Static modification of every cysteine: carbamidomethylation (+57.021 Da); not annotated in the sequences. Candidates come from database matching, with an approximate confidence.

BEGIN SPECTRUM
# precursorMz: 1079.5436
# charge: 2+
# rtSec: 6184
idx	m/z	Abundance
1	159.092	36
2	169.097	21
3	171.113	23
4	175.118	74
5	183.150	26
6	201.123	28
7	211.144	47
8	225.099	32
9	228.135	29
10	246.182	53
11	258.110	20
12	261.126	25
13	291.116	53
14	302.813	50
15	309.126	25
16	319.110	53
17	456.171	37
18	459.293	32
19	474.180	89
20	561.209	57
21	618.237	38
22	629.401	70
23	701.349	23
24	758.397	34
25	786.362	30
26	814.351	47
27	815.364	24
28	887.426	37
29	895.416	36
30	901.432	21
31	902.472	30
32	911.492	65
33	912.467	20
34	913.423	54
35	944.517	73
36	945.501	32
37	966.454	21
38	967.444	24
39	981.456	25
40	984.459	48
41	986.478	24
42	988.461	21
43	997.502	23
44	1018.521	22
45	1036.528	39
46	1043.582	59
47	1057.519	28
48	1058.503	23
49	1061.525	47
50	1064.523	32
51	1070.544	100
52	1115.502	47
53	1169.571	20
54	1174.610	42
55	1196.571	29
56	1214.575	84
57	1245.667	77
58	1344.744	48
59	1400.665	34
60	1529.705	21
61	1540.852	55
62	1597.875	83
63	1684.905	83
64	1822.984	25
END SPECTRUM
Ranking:
1) (+26)-YM(ox)HSGPVVAMVWEGLNVVK (confidence 80%)
2) (+26)-YMH(ox)SGPVVAMVWEGLNVVK (confidence 5%)
The peaks do not settle the modification site.
Labelled peaks, taking the likeliest candidate:
159.092,immonium W
171.113,VA internal
225.099,HS internal
228.135,LN internal
246.182,y2
309.126,a2
319.110,b2-H2O
456.171,b3-H2O
459.293,y4
474.180,b3
561.209,b4
618.237,b5
629.401,y6
786.362,a7
814.351,b7
895.416,b8-H2O
902.472,y17-H2O 2+
911.492,y17 2+
913.423,b8
944.517,y8
966.454,b9-H2O
984.459,b9
997.502,b18-H2O 2+
1043.582,y9
1070.544,parent-H2O 2+
1115.502,b10
1174.610,y10
1196.571,b11-H2O
1214.575,b11
1245.667,y11
1344.744,y12
1400.665,b12
1529.705,b13
1540.852,y14
1597.875,y15
1684.905,y16

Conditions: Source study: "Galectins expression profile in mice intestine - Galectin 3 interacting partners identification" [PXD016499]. The sample was obtained from Mus musculus. Recorded for this sample: strain: C57BL/6; material: jejunum enterocytes. Enzymatic digestion was performed using trypsin. Fragmentation | HCD.